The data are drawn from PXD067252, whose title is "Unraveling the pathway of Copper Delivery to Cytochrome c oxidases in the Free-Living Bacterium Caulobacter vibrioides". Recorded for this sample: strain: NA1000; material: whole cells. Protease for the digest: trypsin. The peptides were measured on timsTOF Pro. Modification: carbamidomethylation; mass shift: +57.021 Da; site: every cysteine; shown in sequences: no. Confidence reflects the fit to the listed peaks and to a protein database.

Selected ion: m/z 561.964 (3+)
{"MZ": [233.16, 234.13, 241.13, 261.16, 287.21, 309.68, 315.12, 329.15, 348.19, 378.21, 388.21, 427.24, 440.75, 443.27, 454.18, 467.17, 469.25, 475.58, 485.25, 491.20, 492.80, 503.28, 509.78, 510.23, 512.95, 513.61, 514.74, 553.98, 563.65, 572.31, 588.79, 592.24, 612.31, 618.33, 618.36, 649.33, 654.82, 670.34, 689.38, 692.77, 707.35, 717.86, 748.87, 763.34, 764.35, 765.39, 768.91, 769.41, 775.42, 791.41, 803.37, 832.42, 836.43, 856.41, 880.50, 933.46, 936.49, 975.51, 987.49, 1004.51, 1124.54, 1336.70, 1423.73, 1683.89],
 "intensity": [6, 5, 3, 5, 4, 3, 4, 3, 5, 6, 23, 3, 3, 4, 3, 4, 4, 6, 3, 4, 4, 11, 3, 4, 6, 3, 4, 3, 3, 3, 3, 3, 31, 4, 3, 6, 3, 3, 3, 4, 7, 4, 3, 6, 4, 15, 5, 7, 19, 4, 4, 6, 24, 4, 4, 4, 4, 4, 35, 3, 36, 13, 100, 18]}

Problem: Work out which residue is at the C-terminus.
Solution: Arginine, symbol R.

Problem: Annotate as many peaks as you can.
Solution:
y6	775.42
y6^2	388.21
y8 +PD	987.49
y9 +H	1124.54
y10^2 +V	612.31
y11 +L	1336.70
y12 +S	1423.73
y13^2 +L	768.91
b2 +FL	261.16
b3 +S	348.19
y8-18^2	485.25
b4-18	443.27
a2	233.16
p	1683.89
y13^2 iso1	769.41

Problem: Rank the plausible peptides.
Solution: FLSLVHPDDRETVR
Estimated probability: 99%

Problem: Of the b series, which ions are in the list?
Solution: b2 and b3.

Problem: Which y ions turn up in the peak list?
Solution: y6, y8, y9, y10, y11, y12 and y13.

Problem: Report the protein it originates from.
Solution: histidine kinase (CCNA_00879, A0A0H3C6I8), residues 354 to 367.